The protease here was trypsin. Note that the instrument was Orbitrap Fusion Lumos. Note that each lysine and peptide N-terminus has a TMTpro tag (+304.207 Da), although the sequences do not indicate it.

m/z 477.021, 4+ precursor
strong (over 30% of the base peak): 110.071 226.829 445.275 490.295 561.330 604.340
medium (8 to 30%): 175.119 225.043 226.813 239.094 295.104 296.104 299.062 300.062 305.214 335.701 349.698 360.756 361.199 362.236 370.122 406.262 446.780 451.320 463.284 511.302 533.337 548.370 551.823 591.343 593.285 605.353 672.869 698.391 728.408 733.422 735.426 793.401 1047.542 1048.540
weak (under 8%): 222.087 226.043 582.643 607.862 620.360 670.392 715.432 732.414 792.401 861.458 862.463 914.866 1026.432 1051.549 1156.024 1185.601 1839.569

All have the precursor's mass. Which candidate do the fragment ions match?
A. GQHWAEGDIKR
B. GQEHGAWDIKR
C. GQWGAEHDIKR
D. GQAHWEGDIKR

GQAHWEGDIKR, candidate D. Matched b and y ions: 7 for A, 6 for B, 5 for C and 12 for D.

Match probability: 0.99
What each peak is: b3 561.33, H immonium 110.07, y7 2+ 604.34, b2 490.30, y3 2+ 360.76, b4 2+ 349.70, y1 175.12, a3 533.34, y6 2+ 511.30, b8 2+ 593.29, y8 2+ 672.87, b1 362.24, whole tag 305.21, b4 698.39, y5 2+ 446.78, a4 670.39